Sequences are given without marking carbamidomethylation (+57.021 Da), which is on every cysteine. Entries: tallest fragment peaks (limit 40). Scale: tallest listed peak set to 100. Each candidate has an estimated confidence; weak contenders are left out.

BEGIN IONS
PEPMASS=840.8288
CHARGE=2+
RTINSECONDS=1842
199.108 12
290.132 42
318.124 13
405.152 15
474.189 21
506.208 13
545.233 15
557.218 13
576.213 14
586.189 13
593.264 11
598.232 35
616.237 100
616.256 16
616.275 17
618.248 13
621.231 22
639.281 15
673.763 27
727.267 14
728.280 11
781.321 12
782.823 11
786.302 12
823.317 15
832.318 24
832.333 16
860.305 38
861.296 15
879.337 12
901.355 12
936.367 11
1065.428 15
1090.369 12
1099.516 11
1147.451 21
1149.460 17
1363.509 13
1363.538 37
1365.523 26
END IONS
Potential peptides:
1) MWSESSLDEPY(ph)EK - 99%
Modified residues: phosphorylation on Y11 | Elemental formula: C70H102N15O29PS | Backbone bonds with an ion: 7 of 12 | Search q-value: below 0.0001 | Protein's organism: Homo sapiens | Observed mass: 1679.643 Da | Order not fixed by the main ion series: M1-W2, S6-L7, P10-K13
Ions assigned:
m/z 290.132: a2
m/z 318.124: b2
m/z 405.152: b3
m/z 598.232: y4-H2O
m/z 616.237: y4
m/z 621.231: b5
m/z 673.763: y11-NH3²⁺
m/z 727.267: y5-H2O
m/z 832.318: prec-NH3²⁺
m/z 860.305: y6
m/z 936.367: b8
m/z 1065.428: b9
m/z 1147.451: y9
m/z 1363.538: y11

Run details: Organism(s): Homo sapiens. Digestion was done with trypsin.